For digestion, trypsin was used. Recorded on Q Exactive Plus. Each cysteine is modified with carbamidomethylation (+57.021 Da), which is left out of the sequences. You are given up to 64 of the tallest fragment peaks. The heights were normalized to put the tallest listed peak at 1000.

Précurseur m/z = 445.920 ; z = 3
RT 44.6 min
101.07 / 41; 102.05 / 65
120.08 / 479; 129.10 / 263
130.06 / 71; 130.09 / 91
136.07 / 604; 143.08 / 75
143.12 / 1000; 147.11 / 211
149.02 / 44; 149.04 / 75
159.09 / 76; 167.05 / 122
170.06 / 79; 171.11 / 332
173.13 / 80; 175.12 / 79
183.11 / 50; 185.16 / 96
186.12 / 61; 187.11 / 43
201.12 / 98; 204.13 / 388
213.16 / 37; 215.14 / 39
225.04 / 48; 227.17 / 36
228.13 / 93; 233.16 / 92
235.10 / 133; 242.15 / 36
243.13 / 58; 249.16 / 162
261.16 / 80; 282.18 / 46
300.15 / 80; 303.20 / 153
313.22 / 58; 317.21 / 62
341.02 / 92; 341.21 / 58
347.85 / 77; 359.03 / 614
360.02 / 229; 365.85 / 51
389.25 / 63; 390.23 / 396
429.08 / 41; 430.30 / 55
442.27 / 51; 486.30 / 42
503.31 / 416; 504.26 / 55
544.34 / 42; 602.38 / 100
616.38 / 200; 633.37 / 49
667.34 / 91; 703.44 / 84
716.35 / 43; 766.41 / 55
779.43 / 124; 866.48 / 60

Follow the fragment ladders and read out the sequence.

Since the precursor at m/z 445.920 has charge 3+, its neutral mass is 1334.738 Da.

y-ion ladder, read starting at the C-terminus, from H2O plus a proton (19.018):
y1 147.11: +128.09 = K
y2 204.13: +57.02 = G
y3 303.20: +99.07 = V
y4 390.23: +87.03 = S
y5 503.31: +113.08 = L/I
y6 602.38: +99.07 = V
y7 703.44: +101.06 = T
From the last y ion to the whole peptide (MH+): 632.31 = a gap, left open

The b-ion series, read from the N-terminus, with a start of 1.007 (one proton):
b2 171.11: +170.10 = tentatively A + V, or G + L/I, order unknown
b3 228.13: +57.02 = G
b4 341.21: +113.08 = L/I

From b 341.21, y 703.44 and the neutral mass: 292.10 = tentatively E + Y, order unknown

Together the steps give (170.10 Da)GL(292.10 Da)TVLSVGK, with each open stretch written as its mass. L stands for leucine or isoleucine, which have the same mass.

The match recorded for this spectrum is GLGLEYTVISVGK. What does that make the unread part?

GL weighs 170.106, for the gap of 170.10.
EY weighs 292.106, for the gap of 292.10.
Peptide mass: 1334.745 Da (calculated).

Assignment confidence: 99%
Peak assignments: 147.11 y1, 204.13 y2, 303.20 y3, 390.23 y4, 503.31 y5, 602.38 y6, 703.44 y7, 866.48 y8, 171.11 b2, 228.13 b3, 341.21 b4, 129.10 y1-H2O, 130.09 y1-NH3, 186.12 y2-H2O, 187.11 y2-NH3, 716.35 b7-H2O, 143.12 a2, 313.22 a4, 173.13 int TV-CO, 183.11 int TV-H2O, 185.16 int VI-CO, 201.12 int TV, 213.16 int VI, 215.14 int LE-CO, 243.13 int LE, 300.15 int GLE, 102.05 E immonium, 136.07 Y immonium